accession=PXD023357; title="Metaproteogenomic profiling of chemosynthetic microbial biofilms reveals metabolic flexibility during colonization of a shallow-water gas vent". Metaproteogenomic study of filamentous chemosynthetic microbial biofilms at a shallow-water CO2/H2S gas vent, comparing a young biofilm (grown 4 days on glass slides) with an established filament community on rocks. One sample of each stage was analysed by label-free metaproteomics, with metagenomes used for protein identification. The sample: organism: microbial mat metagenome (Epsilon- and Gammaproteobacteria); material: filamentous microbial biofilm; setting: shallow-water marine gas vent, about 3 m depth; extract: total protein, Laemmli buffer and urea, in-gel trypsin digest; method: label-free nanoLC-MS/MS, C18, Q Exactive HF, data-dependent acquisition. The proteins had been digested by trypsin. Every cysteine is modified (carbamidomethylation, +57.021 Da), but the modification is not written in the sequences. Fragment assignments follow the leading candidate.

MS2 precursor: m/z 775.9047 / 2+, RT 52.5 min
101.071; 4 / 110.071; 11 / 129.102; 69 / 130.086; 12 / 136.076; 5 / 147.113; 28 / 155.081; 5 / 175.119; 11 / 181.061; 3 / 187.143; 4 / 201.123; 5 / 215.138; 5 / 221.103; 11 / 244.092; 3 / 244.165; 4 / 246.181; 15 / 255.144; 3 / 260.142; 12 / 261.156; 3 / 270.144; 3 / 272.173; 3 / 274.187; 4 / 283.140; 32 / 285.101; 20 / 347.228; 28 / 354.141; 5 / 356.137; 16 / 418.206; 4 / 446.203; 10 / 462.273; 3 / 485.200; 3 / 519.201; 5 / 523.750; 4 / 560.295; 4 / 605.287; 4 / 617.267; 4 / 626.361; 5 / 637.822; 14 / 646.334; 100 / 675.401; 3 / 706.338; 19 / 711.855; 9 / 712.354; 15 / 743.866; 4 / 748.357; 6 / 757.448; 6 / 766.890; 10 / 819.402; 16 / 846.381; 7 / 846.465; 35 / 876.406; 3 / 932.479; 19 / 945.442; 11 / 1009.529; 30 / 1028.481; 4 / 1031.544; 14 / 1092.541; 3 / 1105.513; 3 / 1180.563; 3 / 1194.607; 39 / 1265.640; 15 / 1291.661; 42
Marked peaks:
m/z 646.334: y12++
m/z 129.102: y1-H2O
m/z 1291.661: y12
m/z 1194.607: y11
m/z 846.465: y8
m/z 283.140: internal PGQ
m/z 1009.529: y9
m/z 147.113: y1
m/z 347.228: y3
m/z 712.354: y13++ M+1
m/z 246.181: y2
m/z 637.822: y12-NH3++
m/z 260.142: b2
m/z 130.086: y1-NH3
m/z 766.890: parent-H2O++
m/z 446.203: internal PGQY
m/z 711.855: y13++
m/z 136.076: immonium Y
m/z 155.081: internal PG
m/z 201.123: internal VT
m/z 101.071: immonium Q
m/z 560.295: y10-H2O++
m/z 617.267: internal PGQYGN
m/z 675.401: y6
m/z 876.406: b8
m/z 1105.513: b10
Leading candidate: KMPGQYGNTQVTVK 99%
Modified residues: none | Elemental formula: C67H111N19O21S | Mass error: +1.7 ppm | Share of listed intensity explained: 67% | Precursor neutral mass: 1549.795 Da | Stretches of unproven order: G4-Q5, G7-N8, T9-Q10